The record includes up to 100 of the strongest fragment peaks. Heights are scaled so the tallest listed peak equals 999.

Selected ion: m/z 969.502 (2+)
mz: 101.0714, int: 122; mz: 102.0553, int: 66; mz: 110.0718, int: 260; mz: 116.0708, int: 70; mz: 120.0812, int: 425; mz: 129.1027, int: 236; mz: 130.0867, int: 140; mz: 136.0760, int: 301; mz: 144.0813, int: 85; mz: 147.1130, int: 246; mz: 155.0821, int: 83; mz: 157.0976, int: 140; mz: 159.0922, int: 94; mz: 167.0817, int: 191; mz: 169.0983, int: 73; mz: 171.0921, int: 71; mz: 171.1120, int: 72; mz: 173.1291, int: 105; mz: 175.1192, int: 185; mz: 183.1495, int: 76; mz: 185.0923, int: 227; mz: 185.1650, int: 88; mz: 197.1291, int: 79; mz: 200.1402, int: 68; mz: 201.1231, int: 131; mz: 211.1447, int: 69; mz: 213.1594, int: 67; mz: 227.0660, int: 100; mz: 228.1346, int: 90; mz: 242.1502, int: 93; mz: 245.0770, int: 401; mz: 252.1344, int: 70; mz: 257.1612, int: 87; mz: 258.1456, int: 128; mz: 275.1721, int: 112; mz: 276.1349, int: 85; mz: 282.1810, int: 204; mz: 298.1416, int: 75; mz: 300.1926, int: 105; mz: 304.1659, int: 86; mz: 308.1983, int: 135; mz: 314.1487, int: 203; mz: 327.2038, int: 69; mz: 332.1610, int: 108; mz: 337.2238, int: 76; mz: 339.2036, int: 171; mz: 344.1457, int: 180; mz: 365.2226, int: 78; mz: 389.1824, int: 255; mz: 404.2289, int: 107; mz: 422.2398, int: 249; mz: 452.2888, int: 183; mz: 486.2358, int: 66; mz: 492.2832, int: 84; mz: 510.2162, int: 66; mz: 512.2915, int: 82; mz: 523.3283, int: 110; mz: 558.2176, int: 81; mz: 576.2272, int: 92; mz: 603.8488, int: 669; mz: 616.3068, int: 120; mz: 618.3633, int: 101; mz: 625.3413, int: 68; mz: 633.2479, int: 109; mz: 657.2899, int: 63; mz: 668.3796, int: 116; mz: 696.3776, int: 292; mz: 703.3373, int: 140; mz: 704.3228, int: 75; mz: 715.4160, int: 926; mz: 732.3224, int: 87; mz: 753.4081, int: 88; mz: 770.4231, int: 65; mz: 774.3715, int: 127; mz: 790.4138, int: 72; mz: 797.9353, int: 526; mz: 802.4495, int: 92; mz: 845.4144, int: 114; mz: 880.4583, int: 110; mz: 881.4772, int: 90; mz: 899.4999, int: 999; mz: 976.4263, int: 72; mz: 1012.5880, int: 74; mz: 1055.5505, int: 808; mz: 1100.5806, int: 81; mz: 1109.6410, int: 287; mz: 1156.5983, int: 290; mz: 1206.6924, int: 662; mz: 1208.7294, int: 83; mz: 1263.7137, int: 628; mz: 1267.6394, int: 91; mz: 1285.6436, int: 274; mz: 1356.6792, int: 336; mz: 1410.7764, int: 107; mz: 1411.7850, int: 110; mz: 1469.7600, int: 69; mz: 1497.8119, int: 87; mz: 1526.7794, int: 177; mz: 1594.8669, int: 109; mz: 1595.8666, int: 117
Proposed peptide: EDVPSFGPPLPSPPVFQK [almost certain, 99%]
Modifications: none; Elemental formula: C92H136N20O26; Theoretical neutral mass: 1936.9935 Da; Matched intensity: 59%; Bond coverage: 15 of 17; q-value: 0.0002; From protein: Rap1 GTPase-activating protein 2 (RAP1GAP2, Q5ZMV8); Taxon: Gallus gallus; Measured neutral mass: 1936.989 Da; Residues the ladder does not order: E1-D2, P14-V15
Peak assignments:
101.0714  imm Q
102.0553  a1
120.0812  imm F
129.1027  y1-H2O
130.0867  y1-NH3
147.1130  y1
155.0821  internal GP
157.0976  internal PS-CO
167.0817  internal PS-H2O
183.1495  internal PL-CO
185.0923  internal PS
197.1291  internal VP
211.1447  internal PL
227.0660  b2-H2O
245.0770  b2
252.1344  internal GPP
257.1612  y2-H2O
258.1456  y2-NH3
275.1721  y2
276.1349  internal FQ
308.1983  internal PPL
314.1487  internal PSF-H2O
332.1610  internal PSF
344.1457  b3
389.1824  internal PSFG
404.2289  y3-H2O
422.2398  y3
486.2358  internal PSFGP
492.2832  internal PPLPS
510.2162  b5-H2O
603.8488  y11^2
618.3633  y5
657.2899  b6-H2O
704.3228  a7
715.4160  y6
732.3224  b7
797.9353  y15^2
802.4495  y7
899.4999  y8
1012.5880  y9
1109.6410  y10
1206.6924  y11
1263.7137  y12
1410.7764  y13
1411.7850  y13 iso1
1497.8119  y14
1594.8669  y15
1595.8666  y15 iso1

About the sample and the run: Sample conditions: organism: Gallus gallus; fraction: high-pH fraction 7. Proteins were digested with trypsin. How were the spectra acquired? On Q Exactive, using HCD.